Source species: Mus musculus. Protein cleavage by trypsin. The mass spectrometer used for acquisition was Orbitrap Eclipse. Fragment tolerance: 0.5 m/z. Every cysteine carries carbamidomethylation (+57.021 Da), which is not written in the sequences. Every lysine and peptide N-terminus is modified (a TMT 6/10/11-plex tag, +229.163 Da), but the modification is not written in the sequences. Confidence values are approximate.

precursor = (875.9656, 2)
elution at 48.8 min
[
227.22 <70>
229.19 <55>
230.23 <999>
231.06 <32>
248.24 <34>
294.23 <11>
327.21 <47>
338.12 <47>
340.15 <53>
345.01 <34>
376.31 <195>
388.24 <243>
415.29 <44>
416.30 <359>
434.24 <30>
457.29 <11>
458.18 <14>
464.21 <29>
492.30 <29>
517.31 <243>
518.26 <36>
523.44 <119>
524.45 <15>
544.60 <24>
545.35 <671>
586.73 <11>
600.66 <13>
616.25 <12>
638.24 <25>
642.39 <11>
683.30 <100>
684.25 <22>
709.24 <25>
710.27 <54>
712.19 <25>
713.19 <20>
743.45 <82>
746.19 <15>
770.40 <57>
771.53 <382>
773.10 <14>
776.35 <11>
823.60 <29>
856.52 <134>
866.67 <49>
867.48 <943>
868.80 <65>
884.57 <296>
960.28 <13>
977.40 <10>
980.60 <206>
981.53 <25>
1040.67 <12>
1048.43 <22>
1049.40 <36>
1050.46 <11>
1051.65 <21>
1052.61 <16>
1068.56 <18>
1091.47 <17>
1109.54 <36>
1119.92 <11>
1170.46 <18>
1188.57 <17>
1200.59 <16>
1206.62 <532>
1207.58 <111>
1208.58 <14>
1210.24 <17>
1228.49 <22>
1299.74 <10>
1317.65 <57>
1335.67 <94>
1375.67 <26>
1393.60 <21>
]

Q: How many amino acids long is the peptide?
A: 10 residues long.

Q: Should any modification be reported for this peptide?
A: No, nothing to report.

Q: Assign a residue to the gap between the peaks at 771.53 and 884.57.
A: A difference of 113.04 is observed; it matches leucine or isoleucine (L/I), residue mass 113.08.

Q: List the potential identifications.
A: WEPELPSCFK, 0.99

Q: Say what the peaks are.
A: y1 = 376.31, a1 = 388.24, b1 = 416.30, y5++ = 434.24, a2 = 517.31, y2 = 523.44, y2 isotope = 524.45, b2 = 545.35, b3 = 642.39, y3 = 683.30, y3 isotope = 684.25, a4 = 743.45, y4 = 770.40, b4 = 771.53, a5 = 856.52, y5 = 867.48, b5 = 884.57, y6 = 980.60, b6 = 981.53, b7 = 1068.56, y7 = 1109.54, y8 = 1206.62, y8 isotope = 1207.58, b8 = 1228.49, y9-H2O = 1317.65, y9 = 1335.67, b9 = 1375.67

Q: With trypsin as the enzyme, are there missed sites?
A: None.

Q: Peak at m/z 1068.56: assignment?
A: That peak, m/z 1068.56, is b7: the first 7 residues (WEPELPS), charge 1+.

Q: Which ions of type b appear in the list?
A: b1, b2, b3, b4, b5, b6, b7, b8 and b9.